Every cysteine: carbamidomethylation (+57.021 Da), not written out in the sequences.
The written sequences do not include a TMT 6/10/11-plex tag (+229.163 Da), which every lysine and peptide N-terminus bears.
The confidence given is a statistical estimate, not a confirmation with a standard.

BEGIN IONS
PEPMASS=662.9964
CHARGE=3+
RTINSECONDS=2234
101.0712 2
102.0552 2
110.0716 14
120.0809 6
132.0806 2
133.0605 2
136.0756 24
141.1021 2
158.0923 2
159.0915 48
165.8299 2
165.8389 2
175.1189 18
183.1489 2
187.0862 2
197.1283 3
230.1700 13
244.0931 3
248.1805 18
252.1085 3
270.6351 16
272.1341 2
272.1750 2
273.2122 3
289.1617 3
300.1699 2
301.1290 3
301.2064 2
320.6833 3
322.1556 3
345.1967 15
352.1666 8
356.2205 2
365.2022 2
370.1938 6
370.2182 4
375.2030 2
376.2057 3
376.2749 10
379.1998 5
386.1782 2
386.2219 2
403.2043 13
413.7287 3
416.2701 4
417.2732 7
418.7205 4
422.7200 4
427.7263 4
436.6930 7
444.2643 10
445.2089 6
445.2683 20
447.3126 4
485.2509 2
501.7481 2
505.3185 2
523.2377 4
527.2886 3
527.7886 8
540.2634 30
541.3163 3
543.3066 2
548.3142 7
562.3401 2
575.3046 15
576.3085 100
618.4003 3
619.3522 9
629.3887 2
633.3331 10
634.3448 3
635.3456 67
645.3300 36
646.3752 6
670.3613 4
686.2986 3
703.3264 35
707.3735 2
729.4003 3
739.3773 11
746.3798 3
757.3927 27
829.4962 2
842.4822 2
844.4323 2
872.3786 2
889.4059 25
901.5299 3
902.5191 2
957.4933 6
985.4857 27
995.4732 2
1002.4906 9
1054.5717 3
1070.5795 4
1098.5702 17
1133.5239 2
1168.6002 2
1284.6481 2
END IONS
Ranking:
1) Q[-17.0265]LSESPMLWYHNNR: 70%
Identified fragments:
- imm E, 102.0552
- imm H, 110.0716
- imm Y, 136.0756
- y1-NH3, 158.0923
- imm W, 159.0915
- y1, 175.1189
- intact tag, 230.1700
- internal-HN, 252.1085
- y4^2, 270.6351
- y2-NH3, 272.1341
- internal-LW-CO, 272.1750
- y2, 289.1617
- internal-LW, 300.1699
- internal-YH, 301.1290
- y5^2, 352.1666
- y3-NH3, 386.1782
- y3, 403.2043
- y6-NH3^2, 436.6930
- y6^2, 445.2089
- y7^2, 501.7481
- y4-NH3, 523.2377
- y4, 540.2634
- b3, 541.3163
- b4, 670.3613
- y5-NH3, 686.2986
- y5, 703.3264
- a5, 729.4003
- b5-H2O, 739.3773
- b5, 757.3927
- y6-NH3, 872.3786
- y6, 889.4059
- a7, 957.4933
- b7, 985.4857
- y7, 1002.4906
- a8, 1070.5795
- b8, 1098.5702
- y8, 1133.5239
- b9, 1284.6481

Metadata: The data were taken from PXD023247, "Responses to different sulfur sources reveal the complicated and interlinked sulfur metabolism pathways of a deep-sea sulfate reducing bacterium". Sample: Oceanidesulfovibrio marinus. Sample conditions: run type: fraction series; strain: CS1; material: cells. Enzyme: trypsin. Instrument: Q Exactive Plus (fragmentation by HCD).